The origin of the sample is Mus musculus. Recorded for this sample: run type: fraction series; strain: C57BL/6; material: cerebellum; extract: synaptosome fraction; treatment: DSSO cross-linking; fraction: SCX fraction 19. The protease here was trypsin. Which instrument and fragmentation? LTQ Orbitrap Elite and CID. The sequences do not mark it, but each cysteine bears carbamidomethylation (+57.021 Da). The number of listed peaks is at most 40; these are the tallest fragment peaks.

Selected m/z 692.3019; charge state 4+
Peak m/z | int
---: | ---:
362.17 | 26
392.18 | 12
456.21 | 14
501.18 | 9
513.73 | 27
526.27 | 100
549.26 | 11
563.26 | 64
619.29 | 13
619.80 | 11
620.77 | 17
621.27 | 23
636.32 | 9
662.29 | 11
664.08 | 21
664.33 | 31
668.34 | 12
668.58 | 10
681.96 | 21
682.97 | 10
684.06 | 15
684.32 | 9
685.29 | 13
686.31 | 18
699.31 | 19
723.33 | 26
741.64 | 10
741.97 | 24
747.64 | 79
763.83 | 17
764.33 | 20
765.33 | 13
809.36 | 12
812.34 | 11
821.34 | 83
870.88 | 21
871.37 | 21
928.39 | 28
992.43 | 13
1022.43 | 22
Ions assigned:
362.17: y6 2+
392.18: b8 2+
456.21: b9 2+
501.18: int PCQD
513.73: b10 2+
526.27: b6
563.26: b11 2+
619.29: y11 2+
620.77: b12 2+
621.27: b12 2+ 13C
681.96: b19 3+
685.29: b13 2+
699.31: y12 2+
723.33: y6
747.64: y19 3+
763.83: y13 2+
764.33: y13 2+ 13C
812.34: y14-H2O 2+
821.34: y14 2+
870.88: y15 2+
928.39: y16 2+
992.43: y17 2+
1022.43: b19 2+
Sequence: SRGPGAPCQDVDECSRSPSPCAYGR, good
Modified residues: only the fixed ones | Elemental formula: C109H172N38O41S3 | Monoisotopic mass: 2765.1704 Da | Precursor error: +2.9 ppm | From protein: Latent-transforming growth factor beta-binding protein 4 (Ltbp4, Q8K4G1) | Precursor neutral mass: 2765.178 Da